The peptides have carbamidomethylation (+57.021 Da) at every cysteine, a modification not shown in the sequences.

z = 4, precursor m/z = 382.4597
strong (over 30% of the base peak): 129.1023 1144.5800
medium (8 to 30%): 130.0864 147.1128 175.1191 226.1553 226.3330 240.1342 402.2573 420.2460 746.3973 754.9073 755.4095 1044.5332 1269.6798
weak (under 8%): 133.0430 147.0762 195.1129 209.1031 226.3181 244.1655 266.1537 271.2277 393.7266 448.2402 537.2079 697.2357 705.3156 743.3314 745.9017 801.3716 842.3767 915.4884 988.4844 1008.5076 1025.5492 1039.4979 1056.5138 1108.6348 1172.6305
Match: EKPKEEEREKPK
Confidence: 99%
Monoisotopic mass: 1525.8100 Da
Bonds covered: 7 of 11
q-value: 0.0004
From protein: Arsenite-resistance protein 2 (Srrt, A0A8I6AM26)
Protein positions: 393-404
Order not fixed by the main ion series: E1-K2, E7-K10
Annotated peaks: y1-18 = 129.10 | b2-18 = 240.13 | y10 = 1269.68 | y2-18 = 226.16 | y1-17 = 130.09 | y1 = 147.11 | y8 = 1044.53 | y9 = 1172.63 | y2 = 244.17 | y6^2 = 393.73 | y7 = 915.49 | b8-18 = 1008.51

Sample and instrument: The sample is from Rattus norvegicus. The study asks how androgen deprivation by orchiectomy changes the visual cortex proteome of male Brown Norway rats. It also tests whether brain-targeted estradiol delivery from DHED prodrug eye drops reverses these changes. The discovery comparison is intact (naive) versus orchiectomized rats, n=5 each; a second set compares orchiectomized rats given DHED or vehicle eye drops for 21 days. Sample details: strain: Brown Norway; material: visual cortex. The digestion used trypsin. The data come from Orbitrap Exploris 480.